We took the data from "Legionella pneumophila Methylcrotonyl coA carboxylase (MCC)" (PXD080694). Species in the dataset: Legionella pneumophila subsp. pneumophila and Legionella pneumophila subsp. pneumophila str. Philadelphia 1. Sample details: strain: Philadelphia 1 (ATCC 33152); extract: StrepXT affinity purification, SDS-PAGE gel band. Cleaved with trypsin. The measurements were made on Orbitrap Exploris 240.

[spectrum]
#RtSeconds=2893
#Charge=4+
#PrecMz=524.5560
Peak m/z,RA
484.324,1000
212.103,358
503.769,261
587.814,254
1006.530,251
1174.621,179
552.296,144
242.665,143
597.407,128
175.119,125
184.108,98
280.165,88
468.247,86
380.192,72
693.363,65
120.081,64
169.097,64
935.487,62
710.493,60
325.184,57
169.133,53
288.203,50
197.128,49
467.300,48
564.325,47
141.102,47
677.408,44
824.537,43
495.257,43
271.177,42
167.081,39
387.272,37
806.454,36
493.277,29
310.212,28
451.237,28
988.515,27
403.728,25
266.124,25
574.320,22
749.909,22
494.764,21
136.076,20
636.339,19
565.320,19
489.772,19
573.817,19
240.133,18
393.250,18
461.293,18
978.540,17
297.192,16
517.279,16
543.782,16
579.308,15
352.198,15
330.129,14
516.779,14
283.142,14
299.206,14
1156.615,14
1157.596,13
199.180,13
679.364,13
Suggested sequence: HQK(cam)IIEEAPAPNLLPVLR
Certainty: 0.80
Alternatives: (cam)-HQKIIEEAPAPNLLPVLR - 0.05; other - 0.15
The peaks do not settle the modification site.
Taxon: Legionella pneumophila
Peak labels, taking the likeliest candidate: y_1 +R 175.119, y_2 +L 288.203, y_3 +V 387.272, y_4 +P 484.324, y_4^2 242.665, y_5 +L 597.407, y_5^2 299.206, y_6 +L 710.493, y_7 +N 824.537, y_8^2 +P 461.293, b_2 +HQ 266.124, b_3 +K(cam) 451.237, b_4 +I 564.325, b_5 +I 677.408, b_6 +E 806.454, b_6^2 403.728, b_7 +E 935.487, b_7^2 468.247, b_8 +A 1006.530, b_8^2 503.769, b_9^2 +P 552.296, b_10 +A 1174.621, b_10^2 587.814, b_11^2 +P 636.339, b_12^2 +N 693.363, b_13^2 +L 749.909, y_2-17 271.177, y_4-17 467.300, b_8-18 988.515, b_8-18^2 494.764, b_8-17^2 495.257, b_9-17^2 543.782, b_10-18 1156.615, b_10-17 1157.596, a_8 978.540, internal-AP-28 141.102, internal-AP 169.097, internal-PV-28 169.133, internal-PN-28 184.108, internal-PV 197.128, internal-PN 212.103, internal-APA 240.133, internal-APN 283.142, internal-LPV 310.212, internal-EEA 330.129, internal-PAPN 380.192, internal-PAPNL 493.277